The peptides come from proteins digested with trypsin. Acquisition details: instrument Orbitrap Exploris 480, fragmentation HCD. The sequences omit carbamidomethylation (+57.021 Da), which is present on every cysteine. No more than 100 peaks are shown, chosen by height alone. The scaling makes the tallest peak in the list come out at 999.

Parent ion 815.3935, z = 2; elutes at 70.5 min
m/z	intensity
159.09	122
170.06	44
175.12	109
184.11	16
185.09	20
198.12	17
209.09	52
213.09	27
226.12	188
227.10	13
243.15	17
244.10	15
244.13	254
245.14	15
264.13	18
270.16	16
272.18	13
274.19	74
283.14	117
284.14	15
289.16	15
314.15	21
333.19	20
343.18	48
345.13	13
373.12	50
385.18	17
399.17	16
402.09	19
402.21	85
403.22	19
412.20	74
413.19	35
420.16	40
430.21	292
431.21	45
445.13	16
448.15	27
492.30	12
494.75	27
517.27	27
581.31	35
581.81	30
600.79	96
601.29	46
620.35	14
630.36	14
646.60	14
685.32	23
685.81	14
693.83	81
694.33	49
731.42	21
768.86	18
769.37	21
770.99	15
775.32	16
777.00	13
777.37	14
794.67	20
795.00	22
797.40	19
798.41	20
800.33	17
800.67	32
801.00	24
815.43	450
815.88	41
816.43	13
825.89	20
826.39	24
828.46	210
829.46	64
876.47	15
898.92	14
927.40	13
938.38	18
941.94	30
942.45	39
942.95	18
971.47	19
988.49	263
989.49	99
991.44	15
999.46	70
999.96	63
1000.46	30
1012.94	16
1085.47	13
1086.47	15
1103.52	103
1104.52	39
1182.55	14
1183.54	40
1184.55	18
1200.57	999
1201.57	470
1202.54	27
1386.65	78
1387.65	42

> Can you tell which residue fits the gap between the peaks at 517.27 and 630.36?
Gap of 113.09 observed, consistent with residue mass 113.08 for leucine or isoleucine (L/I).

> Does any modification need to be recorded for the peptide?
None.

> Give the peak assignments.
159.09: W immonium, 175.12: y1, 185.09: internal PD-CO, 213.09: internal PD, 226.12: b2-H2O, 227.10: b2-NH3, 244.13: b2, 245.14: b2 13C, 274.19: y2, 284.14: internal WP, 373.12: internal PDC, 399.17: internal WPD, 402.21: a3, 412.20: b3-H2O, 413.19: b3-NH3, 430.21: b3, 431.21: b3 13C, 494.75: y8 2+, 517.27: y4, 600.79: y10 2+, 601.29: y10 2+ 13C, 630.36: y5, 685.32: y11-NH3 2+, 693.83: y11 2+, 694.33: y11 2+ 13C, 828.46: y7, 829.46: y7 13C, 971.47: y8-NH3, 988.49: y8, 989.49: y8 13C, 1103.52: y9, 1104.52: y9 13C, 1182.55: y10-H2O, 1183.54: y10-NH3, 1184.55: y10-NH3 13C, 1200.57: y10, 1201.57: y10 13C, 1386.65: y11, 1387.65: y11 13C

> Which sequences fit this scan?
DKWPDCPTLNEVR, high, 90%

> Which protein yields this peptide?
Cathepsin B (Q9BLI9), residues 91 to 103.

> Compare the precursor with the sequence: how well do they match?
That is an error of +6.6 ppm, since the calculated m/z is 815.3881.

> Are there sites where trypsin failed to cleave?
1, namely after K2.